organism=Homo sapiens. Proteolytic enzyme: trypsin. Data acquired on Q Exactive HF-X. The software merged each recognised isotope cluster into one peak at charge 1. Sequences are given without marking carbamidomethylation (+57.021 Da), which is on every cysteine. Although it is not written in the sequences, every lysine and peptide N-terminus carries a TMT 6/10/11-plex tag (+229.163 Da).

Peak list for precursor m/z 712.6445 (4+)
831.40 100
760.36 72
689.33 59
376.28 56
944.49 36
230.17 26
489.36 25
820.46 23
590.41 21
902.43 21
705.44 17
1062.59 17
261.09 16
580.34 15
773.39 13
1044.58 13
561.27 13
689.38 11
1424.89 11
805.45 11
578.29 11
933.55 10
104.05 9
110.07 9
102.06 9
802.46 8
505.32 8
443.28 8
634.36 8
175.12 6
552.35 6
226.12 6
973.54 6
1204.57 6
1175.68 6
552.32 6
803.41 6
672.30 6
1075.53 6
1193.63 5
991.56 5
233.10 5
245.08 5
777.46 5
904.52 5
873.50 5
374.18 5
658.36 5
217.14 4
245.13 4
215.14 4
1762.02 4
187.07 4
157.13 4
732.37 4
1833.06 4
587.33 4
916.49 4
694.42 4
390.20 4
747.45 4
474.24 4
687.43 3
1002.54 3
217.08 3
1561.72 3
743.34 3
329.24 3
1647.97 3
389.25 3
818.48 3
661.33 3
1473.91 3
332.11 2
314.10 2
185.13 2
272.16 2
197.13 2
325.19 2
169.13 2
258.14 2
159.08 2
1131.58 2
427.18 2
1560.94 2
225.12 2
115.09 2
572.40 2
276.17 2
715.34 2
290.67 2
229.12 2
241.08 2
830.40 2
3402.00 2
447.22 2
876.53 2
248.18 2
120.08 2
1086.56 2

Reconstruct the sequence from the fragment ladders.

Precursor record: m/z 712.6445 | charge 4+ | neutral mass 2846.549 Da.

Reading from the C-terminal end, the y series starts at water plus a proton (19.018):
y1 376.28: +357.26 = K(+229.16)
y2 505.32: +129.04 = E
y3 634.36: +129.04 = E
y4 747.45: +113.09 = L/I
y5 818.48: +71.03 = A
y(n) 1473.91: +655.43 = an unassigned stretch
y(n) 1560.94: +87.03 = S
y(n) 1647.97: +87.03 = S
y(n) 1762.02: +114.05 = N
y(n) 1833.06: +71.04 = A
Beyond the last y ion, up to the whole peptide (MH+): 1014.50 = an unassigned stretch

The b-ion series, read from the N-terminus, with a start of 1.007 (one proton):
b2 474.24: +473.23 = a gap (could be D + E, or M(+15.99) + P, after taking off the terminal +229.16, in either order)
b3 587.33: +113.09 = L/I
b4 658.36: +71.03 = A
b5 773.39: +115.03 = D
b6 902.43: +129.04 = E
b8 1086.56: +184.13 = a gap (could be A + L/I, in either order)

The complement of y 1833.06 lies 113.07 from b 902.43: L/I

The steps fix [gap 473.23]LADELANSS[gap 655.43]ALEEK, where a mass stands for residues that they leave open. I and L are not distinguished.

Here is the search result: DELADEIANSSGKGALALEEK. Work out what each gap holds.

- (+229.16)-DE: calculated 473.232, observed 473.23
- GK(+229.16)GAL: calculated 655.422, observed 655.43
Peptide mass: 2846.548 Da (calculated).

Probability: 99%
Peaks accounted for: {"y1": 376.28, "y2": 505.32, "y3": 634.36, "y4": 747.45, "y5": 818.48, "y10": 1473.91, "y11": 1560.94, "y12": 1647.97, "y13": 1762.02, "y14": 1833.06, "b2": 474.24, "b3": 587.33, "b4": 658.36, "b5": 773.39, "b6": 902.43, "b8": 1086.56, "E immonium": 102.06, "cleaved tag": 230.17}